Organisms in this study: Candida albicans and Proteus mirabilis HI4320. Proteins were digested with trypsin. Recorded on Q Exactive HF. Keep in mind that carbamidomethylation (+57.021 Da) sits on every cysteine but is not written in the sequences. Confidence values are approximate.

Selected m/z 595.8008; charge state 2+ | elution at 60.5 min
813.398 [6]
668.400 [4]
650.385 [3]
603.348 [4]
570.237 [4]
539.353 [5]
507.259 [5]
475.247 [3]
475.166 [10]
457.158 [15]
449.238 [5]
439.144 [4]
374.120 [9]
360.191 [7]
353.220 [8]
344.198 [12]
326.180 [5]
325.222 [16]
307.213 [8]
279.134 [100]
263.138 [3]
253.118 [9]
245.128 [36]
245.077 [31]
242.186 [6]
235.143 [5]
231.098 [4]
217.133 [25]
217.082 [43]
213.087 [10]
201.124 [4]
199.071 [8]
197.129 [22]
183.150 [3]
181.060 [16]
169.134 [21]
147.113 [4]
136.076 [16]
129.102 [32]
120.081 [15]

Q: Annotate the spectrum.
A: 279.134 is y2; 603.348 is y5; 245.077 is b2; 374.120 is b3; 475.166 is b4; 813.398 is b7; 360.191 is y3-18; 457.158 is b4-18; 570.237 is b5-18; 217.082 is a2; 169.134 is internal PV-28; 197.129 is internal PV; 213.087 is internal ET-18; 231.098 is internal ET; 242.186 is internal LK; 325.222 is internal KPV; 136.076 is immonium Y

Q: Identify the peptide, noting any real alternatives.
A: DEETLKPVPY
Estimated confidence: firm, 99%

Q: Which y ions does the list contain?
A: y2 and y5.

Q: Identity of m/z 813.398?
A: The peak at m/z 813.398 is assigned to b7, which represents the first 7 residues (DEETLKP), charge 1+.